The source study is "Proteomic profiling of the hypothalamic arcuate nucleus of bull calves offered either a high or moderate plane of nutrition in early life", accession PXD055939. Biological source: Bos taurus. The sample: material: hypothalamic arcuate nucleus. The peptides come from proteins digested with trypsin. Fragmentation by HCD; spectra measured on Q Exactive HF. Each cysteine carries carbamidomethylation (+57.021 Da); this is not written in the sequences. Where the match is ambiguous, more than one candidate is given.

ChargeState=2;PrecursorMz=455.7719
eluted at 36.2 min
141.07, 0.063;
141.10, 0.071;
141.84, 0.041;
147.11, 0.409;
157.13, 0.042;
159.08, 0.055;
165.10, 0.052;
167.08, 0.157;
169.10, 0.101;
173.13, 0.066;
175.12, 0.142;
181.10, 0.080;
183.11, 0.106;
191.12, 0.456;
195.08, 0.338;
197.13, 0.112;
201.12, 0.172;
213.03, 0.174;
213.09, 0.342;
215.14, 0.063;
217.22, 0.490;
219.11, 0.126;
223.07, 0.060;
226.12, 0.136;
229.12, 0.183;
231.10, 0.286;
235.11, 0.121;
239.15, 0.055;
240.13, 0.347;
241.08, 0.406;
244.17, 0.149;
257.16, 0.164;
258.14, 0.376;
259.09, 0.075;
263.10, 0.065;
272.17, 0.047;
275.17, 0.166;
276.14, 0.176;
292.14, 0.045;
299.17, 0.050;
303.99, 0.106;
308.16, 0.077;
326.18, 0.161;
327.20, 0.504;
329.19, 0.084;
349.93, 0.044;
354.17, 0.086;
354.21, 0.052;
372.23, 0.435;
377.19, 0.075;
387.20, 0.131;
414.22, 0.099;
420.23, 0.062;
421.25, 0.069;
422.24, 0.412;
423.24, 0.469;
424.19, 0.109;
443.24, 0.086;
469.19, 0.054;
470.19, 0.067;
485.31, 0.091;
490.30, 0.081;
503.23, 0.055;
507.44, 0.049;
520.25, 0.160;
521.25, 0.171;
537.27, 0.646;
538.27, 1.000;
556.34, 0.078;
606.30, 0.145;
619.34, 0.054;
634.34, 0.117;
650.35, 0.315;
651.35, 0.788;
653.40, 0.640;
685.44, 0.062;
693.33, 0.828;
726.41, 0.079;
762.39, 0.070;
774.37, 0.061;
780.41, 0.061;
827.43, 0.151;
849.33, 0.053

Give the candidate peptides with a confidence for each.
GTVPALPQK - firm

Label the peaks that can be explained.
{"b(2)-H2O": 141.07, "y(1)": 147.11, "b(2)": 159.08, "b(3)-H2O": 240.13, "y(2)-H2O": 257.16, "b(3)": 258.14, "y(2)": 275.17, "y(6)^2": 327.20, "y(3)-H2O": 354.21, "y(3)": 372.23, "y(4)": 485.31, "y(5)": 556.34, "y(6)": 653.40}
Probably mixed in: AFSYNGPR, 2+, precursor 456.22. Ions: y(1) 175.12, b(2) 219.11, y(2) 272.17, y(3) 329.19, y(4) 443.24, y(5) 606.30, y(6) 693.33